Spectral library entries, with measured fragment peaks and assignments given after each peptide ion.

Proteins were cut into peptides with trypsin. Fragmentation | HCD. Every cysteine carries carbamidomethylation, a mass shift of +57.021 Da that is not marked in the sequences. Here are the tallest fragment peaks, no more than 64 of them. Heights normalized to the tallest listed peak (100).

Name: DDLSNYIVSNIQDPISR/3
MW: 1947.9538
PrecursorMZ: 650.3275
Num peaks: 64
157.133 4
171.112 7
173.128 12 internal LS-CO
175.118 10 y1
178.314 8
178.321 25
185.055 7
200.139 4
201.123 8 internal LS
202.082 15 internal SN
203.066 5 a2
213.086 8 internal DP
231.060 12 b2
236.647 7 y4 2+
249.159 4 internal YI-CO
262.150 7 y2
270.144 6
277.154 4 internal YI
315.165 5 internal LSN
326.170 10 internal DPI
344.145 6 b3
365.144 11 internal SNY
391.197 7 internal NYI
414.234 4 internal IVSN
461.270 7
472.287 100 y4
478.229 7 internal LSNY
538.344 4
555.302 4
573.371 6
587.314 38 y5
589.663 11
612.824 5
613.325 5
673.246 5
690.271 7 b6-H2O
691.258 7 b6-NH3
697.360 4 y6-H2O
698.345 8 y6-NH3
708.283 22 b6
715.372 68 y6
725.355 7
728.402 4
784.940 11
803.355 4 b7-H2O
804.342 6 b7-NH3
821.367 10 b7
828.456 18 y7
832.447 5
835.464 11
843.418 4
874.920 5
883.991 15
920.435 4 b8
920.530 7
921.533 14
942.500 10 y8
1012.506 8 y9-NH3
1029.531 31 y9
1055.626 4
1111.575 6 y10-NH3
1128.599 21 y10
1224.642 10
1241.685 5 y11
ID confidence: 99%

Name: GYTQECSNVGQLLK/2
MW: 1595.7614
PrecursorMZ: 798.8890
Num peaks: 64
136.076 9 imm(Y)
147.113 20 y1
178.314 6
178.322 8
186.087 3 internal GQ
193.097 36 a2
195.076 5
212.103 8 internal TQ-H2O
221.092 28 b2
230.113 36 internal TQ
258.108 7 internal QE
260.197 21 y2
276.134 4
277.118 4
299.171 7 internal GQL
304.129 15 b3-H2O
321.155 12
322.139 15 b3
339.166 3
341.145 4 internal TQE-H2O
342.129 3
359.156 11 internal TQE
373.281 21 y3
401.112 5
412.255 3 internal GQLL
415.161 4
432.188 11 b4-H2O
433.171 3 b4-NH3
450.198 3 b4
484.313 3 y4-NH3
501.339 9 y4
544.203 5
558.360 63 y5
561.230 6 b5-H2O
572.213 3
579.240 8 b5
590.223 3
629.316 18 y11-H2O 2+
638.321 3 y11 2+
657.429 21 y6
662.321 5
671.328 3
679.840 7 y12-H2O 2+
688.845 4 y12 2+
701.255 6
755.441 16
759.346 3
771.471 21 y7
781.369 8
781.420 8
789.882 4 p-H2O 2+
819.329 3
858.504 56 y8
888.388 3
999.421 3
1001.507 6 y9-NH3
1018.534 89 y9
1022.394 3 b9-NH3
1039.415 4 b9
1129.564 13 y10-H2O
1147.576 100 y10
1258.609 17 y11-NH3
1275.633 23 y11
1376.681 12 y12
ID confidence: 99%

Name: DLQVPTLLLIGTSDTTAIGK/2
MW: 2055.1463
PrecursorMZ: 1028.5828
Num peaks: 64
159.091 18
169.097 7
178.314 10
178.321 31
183.149 13
199.107 7 internal PT
200.139 13 internal QV-CO
201.123 26 a2
204.134 12 y2
211.144 15
215.139 10 internal TL
227.102 8
228.134 9 internal QV
229.118 29 b2
246.144 10
294.181 11 internal PTL-H2O
305.124 30
311.171 7
312.192 13 internal PTL
317.218 7 y3
339.166 6 b3-H2O
357.176 93 b3
424.256 7
425.276 15 internal PTLL
428.287 6
452.193 20
456.245 20 b4
538.360 17 internal PTLLL
555.349 10
590.350 9 y6
651.443 8 internal PTLLLI
695.844 7
697.424 16
764.441 10
792.408 10 y8
832.466 30
860.435 6
880.513 12 b8
893.457 16 y9
897.466 6
932.468 6 y10-H2O
947.493 9
950.478 63 y10
993.596 7 b9
1008.607 20
1046.560 18
1063.562 38 y11
1159.644 15
1176.645 36 y12
1182.627 7
1192.580 6
1230.681 15
1235.680 19
1289.728 22 y13
1389.678 17
1390.681 43
1397.785 7
1400.789 10
1490.727 7
1491.728 18
1582.904 9 y16-H2O
1600.912 100 y16
1604.817 7
1700.985 8
ID confidence: 99%

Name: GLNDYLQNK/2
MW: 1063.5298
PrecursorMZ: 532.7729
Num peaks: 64
102.055 11
120.081 54
129.102 39 y1-H2O
130.086 12 y1-NH3
136.076 68 imm(Y)
143.118 100 a2
147.113 24 y1
148.509 10
171.113 25 b2
173.128 24
175.119 22
178.320 30
191.118 55
201.123 18
209.103 33
215.102 13
219.113 23
242.150 25
249.160 12
261.156 28 y2
264.666 21
265.168 21
294.181 14
308.172 14
336.119 18
371.204 14 y3-H2O
372.187 20 y3-NH3
389.215 15 y3
393.140 17 internal NDY
417.245 20
431.272 15
488.283 15
494.247 13
502.298 44 y4
516.288 33
528.325 59
542.304 11
542.806 14
567.252 13
581.303 19
587.351 27
593.315 22
600.363 10
615.357 21
631.341 17
665.361 33 y5
696.403 14
700.408 14
701.408 18
702.400 12
728.440 17
750.389 12
758.460 14
770.403 31
780.388 29 y6
817.441 16
844.487 16
845.490 52
849.466 18
863.472 18
877.405 17 y7-NH3
888.478 13
894.431 55 y7
964.489 15
ID confidence: 99%

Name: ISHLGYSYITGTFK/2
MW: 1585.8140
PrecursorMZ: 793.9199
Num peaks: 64
136.076 2 imm(Y)
138.066 2
147.113 6 y1
178.319 3
223.155 9 internal HL-CO
225.098 12 internal SH
242.113 2
251.150 15 internal HL
253.093 2
276.182 4
290.161 2
294.181 9 y2
302.161 6
308.172 3 internal HLG
320.172 25 b3-H2O
338.182 60 b3
366.177 6
395.204 2 internal SHLG
395.229 5 y3
405.177 2
423.272 8 a4
433.256 2 b4-H2O
434.240 2 y4-H2O
451.266 14 b4
452.250 11 y4
490.277 2 b5-H2O
508.288 6 b5
533.804 4
535.288 2 y5-H2O
553.298 20 y5
558.267 3
607.345 2
643.356 3 a6
666.382 7 y6
671.351 6 b6
684.851 4 y12-H2O 2+
693.856 37 y12 2+
728.367 3 y13-H2O 2+
737.372 14 y13 2+
740.372 2 b7-H2O
758.383 3 b7
776.403 2
784.908 6 p-H2O 2+
825.378 2
829.445 7 y7
834.414 2
903.436 4 b8-H2O
916.477 19 y8
921.446 5 b8
972.445 2
1034.530 5 b9
1054.589 2
1066.600 28
1079.539 14 y9
1093.533 2
1117.567 2 b10-H2O
1118.552 8 y10-H2O
1136.562 100 y10
1192.598 2 b11
1231.634 4 y11-H2O
1249.645 48 y11
1275.635 3 b12-H2O
1293.647 2 b12
1386.702 3 y12
ID confidence: 90%

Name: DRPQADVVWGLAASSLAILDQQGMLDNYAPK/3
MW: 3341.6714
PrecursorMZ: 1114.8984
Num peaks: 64
157.888 8
159.091 12 imm(W)
164.768 8
178.315 89
178.322 100
185.314 9
206.945 8
228.134 17
231.781 9
244.165 52 y2
254.151 9
267.728 9
298.863 10
315.202 20 y3
324.635 8
344.733 9
393.178 12
423.032 7
462.100 8
491.192 8
504.561 8
513.580 8
520.900 8
592.307 12 y5
604.260 9
619.319 19 b11 2+
654.837 39 b12 2+
690.356 32 b13 2+
701.386 9
707.335 23 y6
759.376 15
760.370 11
768.385 12 b15-H2O 2+
778.633 9
816.427 24
820.417 11 y7
824.922 12 b16-H2O 2+
869.445 16 b17 2+
881.445 28 b8
929.504 15
997.180 10
1008.479 42 y9
1067.525 25 b9
1124.547 17 b10
1136.541 14 y10
1143.953 11
1203.987 10
1206.001 10
1233.455 12
1237.632 20 b11
1251.593 10
1258.161 12
1264.590 11 y11
1309.669 14 b25-H2O 2+
1379.619 34 y12
1435.720 12
1492.708 27 y13
1495.268 23
1508.740 14
1605.783 13 y14
1606.785 17 y14 M+1
1617.038 13
1670.829 10
1850.970 18 b18
ID confidence: 99%